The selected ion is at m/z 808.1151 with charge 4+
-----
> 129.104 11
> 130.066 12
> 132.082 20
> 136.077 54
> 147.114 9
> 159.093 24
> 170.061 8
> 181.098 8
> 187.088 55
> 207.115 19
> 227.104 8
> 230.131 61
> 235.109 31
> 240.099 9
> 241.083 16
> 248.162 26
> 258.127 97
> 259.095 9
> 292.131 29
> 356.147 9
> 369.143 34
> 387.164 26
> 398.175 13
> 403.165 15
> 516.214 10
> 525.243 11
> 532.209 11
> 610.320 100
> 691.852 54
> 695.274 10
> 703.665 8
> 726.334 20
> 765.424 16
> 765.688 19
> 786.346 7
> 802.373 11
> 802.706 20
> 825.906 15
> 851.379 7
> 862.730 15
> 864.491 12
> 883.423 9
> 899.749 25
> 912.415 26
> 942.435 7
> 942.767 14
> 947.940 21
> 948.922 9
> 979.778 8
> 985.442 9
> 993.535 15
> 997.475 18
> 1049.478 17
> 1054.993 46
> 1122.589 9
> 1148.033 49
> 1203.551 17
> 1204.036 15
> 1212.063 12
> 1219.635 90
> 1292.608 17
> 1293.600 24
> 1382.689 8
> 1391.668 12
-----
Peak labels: y1+ 147.114, y2+ 248.162, y6+ 726.334, y7+ 912.415, y8+ 1049.478, y8++ 525.243, y11+ 1292.608, y12+ 1391.668, y14++ 825.906, y15++ 883.423, y16++ 947.940, y17++ 997.475, y18++ 1054.993, y18+++ 703.665, y19++ 1148.033, y19+++ 765.688, y20++ 1212.063, y21++ 1293.600, y21+++ 862.730, b2+ 258.127, b3+ 387.164, b4+ 516.214, y1-H2O+ 129.104, y20-NH3++ 1203.551, a2+ 230.131, int EE-H2O 241.083, int EE 259.095, int QY 292.131, imm Y 136.077, imm W 159.093
Top candidate: AWEEQYQWDVEDMKVSGVHWGYEETK
Match probability: 0.99
Alternative assignments: none found
Mods: none
Intensity explained: 51%
Bond coverage: 18 of 25
Observed mass: 3228.431 Da
Order not shown by the fragments: A1-W2, M13-K14, S16-V18, G21-E24

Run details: The sample comes from Homo sapiens. Digestion: trypsin. Fragmentation by HCD.